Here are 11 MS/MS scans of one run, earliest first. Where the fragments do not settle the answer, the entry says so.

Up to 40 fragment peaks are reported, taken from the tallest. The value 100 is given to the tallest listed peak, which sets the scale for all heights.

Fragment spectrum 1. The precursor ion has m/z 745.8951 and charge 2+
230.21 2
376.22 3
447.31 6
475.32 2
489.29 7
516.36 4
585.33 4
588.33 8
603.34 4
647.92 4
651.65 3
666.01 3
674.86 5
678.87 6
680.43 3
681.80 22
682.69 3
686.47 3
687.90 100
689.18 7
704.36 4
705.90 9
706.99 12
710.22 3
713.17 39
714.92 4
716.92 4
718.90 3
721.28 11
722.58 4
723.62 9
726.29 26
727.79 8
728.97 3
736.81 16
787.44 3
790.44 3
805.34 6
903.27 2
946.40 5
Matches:
#1 [TMT6plex]-STAVTTSS[Phospho]AK[TMT6plex] (60%)
#2 [TMT6plex]-STAVTTS[Phospho]SAK[TMT6plex] (25%)
Too few site-determining ions to place the modification firmly.
Peak assignments under the best match:
* 736.81 = p-H2O(2+)
* 588.33 = b4
* 489.29 = b3
* 447.31 = y2
* 805.34 = y6-H3PO4
* 946.40 = b8-H3PO4
* 516.36 = y3-H3PO4
* 704.36 = y5-H3PO4
* 603.34 = y4-H3PO4
* 376.22 = y1
* 790.44 = b6

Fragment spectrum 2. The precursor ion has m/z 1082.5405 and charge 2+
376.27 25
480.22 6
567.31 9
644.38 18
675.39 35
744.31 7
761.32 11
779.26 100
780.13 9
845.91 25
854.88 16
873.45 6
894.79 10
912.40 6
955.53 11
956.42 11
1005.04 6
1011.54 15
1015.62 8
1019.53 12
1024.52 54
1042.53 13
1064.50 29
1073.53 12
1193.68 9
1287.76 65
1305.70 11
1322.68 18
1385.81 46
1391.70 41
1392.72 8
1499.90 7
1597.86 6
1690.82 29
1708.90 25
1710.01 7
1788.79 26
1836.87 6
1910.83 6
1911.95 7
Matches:
#1 [TMT6plex]-SYSPDGK[TMT6plex]ES[Phospho]PSDK[TMT6plex] (98%)
Peak assignments:
* 779.26 = b5
* 1287.76 = y8-H3PO4
* 1385.81 = y8
* 1391.70 = b9-H3PO4
* 675.39 = y4
* 1690.82 = b12-H3PO4
* 1788.79 = b12
* 845.91 = b12-H3PO4(2+)
* 376.27 = y1
* 644.38 = y8-H3PO4(2+)
* 1322.68 = b8
* 1073.53 = p-H2O(2+)
* 1305.70 = b8-NH3
* 761.32 = b5-H2O
* 780.13 = b5 isotope
* 1193.68 = b7
* 567.31 = b3
* 1392.72 = b9-H3PO4 isotope
* 1499.90 = y10-H3PO4
* 744.31 = y5-H3PO4
* 480.22 = b2
* 873.45 = y6-H3PO4
* 1597.86 = y10

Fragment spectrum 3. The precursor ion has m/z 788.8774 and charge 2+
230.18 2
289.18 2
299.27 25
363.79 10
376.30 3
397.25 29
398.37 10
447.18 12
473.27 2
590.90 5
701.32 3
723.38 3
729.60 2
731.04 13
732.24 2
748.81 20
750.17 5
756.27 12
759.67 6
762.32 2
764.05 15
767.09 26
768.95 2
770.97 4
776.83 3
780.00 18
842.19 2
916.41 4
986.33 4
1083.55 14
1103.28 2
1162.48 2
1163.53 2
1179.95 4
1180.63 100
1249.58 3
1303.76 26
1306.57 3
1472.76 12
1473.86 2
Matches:
#1 [TMT6plex]-S[Phospho]PPPGMGLNQNR (90%)
Peak assignments:
* 1180.63 = y11
* 397.25 = b1
* 780.00 = p-H2O(2+)
* 1083.55 = y10
* 398.37 = b1 isotope
* 590.90 = y11(2+)
* 986.33 = y9
* 916.41 = b7-NH3
* 701.32 = y6
* 1162.48 = y11-H2O
* 289.18 = y2

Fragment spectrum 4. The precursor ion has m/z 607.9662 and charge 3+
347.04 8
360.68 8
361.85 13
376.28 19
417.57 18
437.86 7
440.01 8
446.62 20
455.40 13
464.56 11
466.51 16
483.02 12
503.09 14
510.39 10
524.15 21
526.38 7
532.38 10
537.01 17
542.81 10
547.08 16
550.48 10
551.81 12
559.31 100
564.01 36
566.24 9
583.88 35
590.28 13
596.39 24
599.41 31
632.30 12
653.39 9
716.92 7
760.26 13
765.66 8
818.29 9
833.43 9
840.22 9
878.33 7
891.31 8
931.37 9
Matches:
#1 [TMT6plex]-NPS[Phospho]PLLMQNQNTR (99%)
Peak assignments:
* 559.31 = y9(2+)
* 446.62 = y7(2+)
* 417.57 = b6-H3PO4(2+)
* 547.08 = b8-H3PO4(2+)
* 466.51 = b6(2+)
* 503.09 = y8(2+)
* 760.26 = y6
* 590.28 = b3-H2O
* 632.30 = y5
* 483.02 = b7-H3PO4(2+)
* 510.39 = b3-H3PO4
* 818.29 = b5
* 931.37 = b6
* 833.43 = b6-H3PO4
* 891.31 = y7
* 716.92 = b10(2+)

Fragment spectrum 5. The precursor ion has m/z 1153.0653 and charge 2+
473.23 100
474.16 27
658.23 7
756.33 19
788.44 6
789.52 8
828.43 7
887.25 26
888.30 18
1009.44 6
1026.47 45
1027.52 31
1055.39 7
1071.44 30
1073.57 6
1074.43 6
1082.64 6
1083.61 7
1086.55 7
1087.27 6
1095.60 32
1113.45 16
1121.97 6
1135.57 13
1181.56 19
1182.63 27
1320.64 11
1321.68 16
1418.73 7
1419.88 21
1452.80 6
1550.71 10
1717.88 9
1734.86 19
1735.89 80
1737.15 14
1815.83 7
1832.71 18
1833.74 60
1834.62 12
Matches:
#1 [TMT6plex]-AGDPGEMPQS[Phospho]PTGLGQPK[TMT6plex] (95%)
Peak assignments:
* 473.23 = y2 or b3
* 1735.89 = y14
* 1026.47 = y8
* 1095.60 = y9-H3PO4
* 1027.52 = y8 isotope
* 887.25 = b7
* 756.33 = b6
* 1181.56 = b10-H3PO4
* 1734.86 = y15-H3PO4 or b16-H3PO4
* 888.30 = b7 isotope
* 1832.71 = y15 or b16
* 1321.68 = y10
* 1320.64 = y11-H3PO4
* 828.43 = y6
* 1418.73 = y11
* 658.23 = y4
* 1009.44 = y8-NH3

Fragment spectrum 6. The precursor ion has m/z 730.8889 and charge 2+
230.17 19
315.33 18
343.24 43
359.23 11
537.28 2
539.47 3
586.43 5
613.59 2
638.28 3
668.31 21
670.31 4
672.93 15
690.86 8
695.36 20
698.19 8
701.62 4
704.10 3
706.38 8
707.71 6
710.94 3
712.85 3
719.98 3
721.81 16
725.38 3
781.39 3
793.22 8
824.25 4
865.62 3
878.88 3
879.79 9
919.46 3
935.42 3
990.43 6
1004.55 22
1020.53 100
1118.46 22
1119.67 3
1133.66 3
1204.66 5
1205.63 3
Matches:
#1 [TMT6plex]-IPVEGPLS[Phospho]PSR (98%)
Peak assignments:
* 1020.53 = y10-H3PO4
* 343.24 = b1
* 1118.46 = y10
* 1004.55 = b8-H3PO4
* 668.31 = b4
* 695.36 = y7-H3PO4
* 315.33 = a1
* 721.81 = p-H2O(2+)
* 359.23 = y3
* 793.22 = y7
* 824.25 = y8-H3PO4
* 539.47 = b3
* 638.28 = y6-H3PO4
* 725.38 = b5
* 935.42 = b7

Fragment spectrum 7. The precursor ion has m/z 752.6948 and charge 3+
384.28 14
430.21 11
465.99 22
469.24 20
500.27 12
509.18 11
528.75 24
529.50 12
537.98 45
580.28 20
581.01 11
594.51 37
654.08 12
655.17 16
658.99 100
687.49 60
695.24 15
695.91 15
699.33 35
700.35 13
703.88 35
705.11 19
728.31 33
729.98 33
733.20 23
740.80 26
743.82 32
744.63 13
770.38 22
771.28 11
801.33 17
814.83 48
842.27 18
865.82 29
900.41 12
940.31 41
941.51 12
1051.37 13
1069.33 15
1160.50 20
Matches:
#1 [TMT6plex]-ISHSLYSGIEGLDES[Phospho]PSR (90%)
#2 [TMT6plex]-ISHSLYSGIEGLDESPS[Phospho]R (10%)
Too few site-determining ions to place the modification firmly.
Peak assignments under the best match:
* 658.99 = b10(2+)
* 687.49 = b11(2+)
* 537.98 = b8(2+)
* 940.31 = y8
* 594.51 = b9(2+)
* 743.82 = b12(2+)
* 865.82 = b14(2+)
* 770.38 = y6
* 465.99 = b6(2+)
* 842.27 = y8-H3PO4
* 801.33 = b13(2+)
* 655.17 = y5
* 1069.33 = y9
* 384.28 = b5(2+)
* 900.41 = b15-H3PO4(2+)
* 941.51 = y8 isotope
* 771.28 = y6 isotope
* 509.18 = b7(2+) or y4-NH3
* 430.21 = b2

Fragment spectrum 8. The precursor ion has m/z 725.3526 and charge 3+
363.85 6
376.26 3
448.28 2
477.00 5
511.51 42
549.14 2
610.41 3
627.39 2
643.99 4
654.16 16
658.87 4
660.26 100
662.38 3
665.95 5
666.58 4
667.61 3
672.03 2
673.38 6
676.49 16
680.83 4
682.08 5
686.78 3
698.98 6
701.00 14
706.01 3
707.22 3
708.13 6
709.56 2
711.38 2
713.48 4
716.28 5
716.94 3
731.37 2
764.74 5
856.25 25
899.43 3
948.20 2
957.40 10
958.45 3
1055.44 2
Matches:
#1 [TMT6plex]-LGGLRPES[Phospho]PES[Phospho]LTSVSR (80%)
#2 [TMT6plex]-LGGLRPES[Phospho]PESLTSVS[Phospho]R (10%)
#3 [TMT6plex]-LGGLRPES[Phospho]PESLT[Phospho]SVSR (5%)
Too few site-determining ions to place the modification firmly.
Peak assignments under the best match:
* 511.51 = b8-H3PO4(2+)
* 676.49 = y11(2+)
* 957.40 = b15(2+) or y9-H3PO4
* 363.85 = b5(2+)
* 673.38 = b10(2+)
* 708.13 = b11-H3PO4(2+)
* 764.74 = b12-H3PO4(2+)
* 662.38 = y6
* 1055.44 = y9
* 731.37 = y7-H3PO4
* 627.39 = y11-H3PO4(2+)
* 448.28 = y4

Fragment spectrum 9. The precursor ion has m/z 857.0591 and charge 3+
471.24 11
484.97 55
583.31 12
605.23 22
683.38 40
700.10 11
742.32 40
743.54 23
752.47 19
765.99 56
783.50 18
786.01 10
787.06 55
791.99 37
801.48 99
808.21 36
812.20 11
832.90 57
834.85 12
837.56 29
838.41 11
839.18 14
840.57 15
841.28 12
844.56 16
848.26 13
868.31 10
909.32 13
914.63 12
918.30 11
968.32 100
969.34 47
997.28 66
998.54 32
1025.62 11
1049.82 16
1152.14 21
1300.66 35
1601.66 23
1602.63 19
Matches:
#1 [TMT6plex]-SAMDS[Phospho]PVPASMFAPEPSSPGAAR (75%)
#2 [TMT6plex]-S[Phospho]AMDSPVPASMFAPEPSSPGAAR (15%)
Too few site-determining ions to place the modification firmly.
Peak assignments under the best match:
* 968.32 = y10 or y19(2+)
* 801.48 = b13(2+)
* 997.28 = b7
* 765.99 = b12(2+)
* 484.97 = y10(2+)
* 787.06 = y16(2+)
* 683.38 = b11-H2O(2+)
* 742.32 = y8
* 1601.66 = b13
* 1602.63 = b13 isotope
* 752.47 = b13-H3PO4(2+)
* 1049.82 = b18(2+) or b19-H3PO4(2+)
* 914.63 = b15(2+)
* 583.31 = b9(2+)
* 471.24 = y5

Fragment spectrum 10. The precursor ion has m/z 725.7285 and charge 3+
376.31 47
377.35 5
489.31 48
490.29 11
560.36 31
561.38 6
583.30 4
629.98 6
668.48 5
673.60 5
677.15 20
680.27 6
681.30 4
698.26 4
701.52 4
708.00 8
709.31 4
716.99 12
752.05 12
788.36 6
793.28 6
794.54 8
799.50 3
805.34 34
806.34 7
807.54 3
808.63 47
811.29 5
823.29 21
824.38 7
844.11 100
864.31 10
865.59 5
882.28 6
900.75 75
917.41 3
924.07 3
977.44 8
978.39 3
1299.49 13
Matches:
#1 [TMT6plex]-S[Phospho]PESLPGPALEDIAIK[TMT6plex] (85%)
#2 [TMT6plex]-SPES[Phospho]LPGPALEDIAIK[TMT6plex] (10%)
Too few site-determining ions to place the modification firmly.
Peak assignments under the best match:
* 844.11 = b14(2+)
* 900.75 = b15(2+)
* 489.31 = y2
* 808.63 = b13(2+)
* 376.31 = y1
* 805.34 = b5-H2O
* 560.36 = y3
* 823.29 = b5
* 677.15 = y11(2+)
* 752.05 = b12(2+)
* 490.29 = y2 isotope
* 977.44 = b7
* 824.38 = b5 isotope
* 806.34 = b5-H2O isotope
* 561.38 = y3 isotope
* 629.98 = b10(2+)
* 788.36 = y5
* 377.35 = y1 isotope
* 917.41 = y6
* 799.50 = b13-H2O(2+)
* 978.39 = b7 isotope

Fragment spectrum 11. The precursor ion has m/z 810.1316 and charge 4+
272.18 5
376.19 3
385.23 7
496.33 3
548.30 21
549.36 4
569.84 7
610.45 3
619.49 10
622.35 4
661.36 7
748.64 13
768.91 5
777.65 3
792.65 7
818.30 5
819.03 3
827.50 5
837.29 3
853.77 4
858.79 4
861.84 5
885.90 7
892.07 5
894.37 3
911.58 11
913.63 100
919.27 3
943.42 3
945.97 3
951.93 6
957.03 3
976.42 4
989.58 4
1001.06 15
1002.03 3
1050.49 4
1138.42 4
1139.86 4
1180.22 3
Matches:
#1 [TMT6plex]-YTQGTGGDEVDDSVS[Phospho]VNDIDLSLYIPR (65%)
#2 [TMT6plex]-YTQGTGGDEVDDS[Phospho]VSVNDIDLSLYIPR (35%)
Too few site-determining ions to place the modification firmly.
Peak assignments under the best match:
* 548.30 = y4
* 1001.06 = y17(2+)
* 911.58 = b16-H3PO4(2+)
* 619.49 = b10(2+)
* 885.90 = y15(2+)
* 385.23 = y3
* 768.91 = b13-H2O(2+)
* 827.50 = b14(2+)
* 861.84 = b15-H3PO4(2+)
* 272.18 = y2
* 622.35 = b3
* 1138.42 = b9
* 976.42 = y8
* 549.36 = y4 isotope
* 1050.49 = y18(2+)
* 943.42 = y16(2+)

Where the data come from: The sample was obtained from Homo sapiens. Sample details: strain: HEK293T; material: cells; extract: phosphopeptide enrichment (Fe-NTA); fraction: 5. Proteolysis was carried out with trypsin. The instrument in this experiment was Orbitrap Fusion Lumos; ions were fragmented by CID. MS2 resolution: low (0.5 m/z tolerance).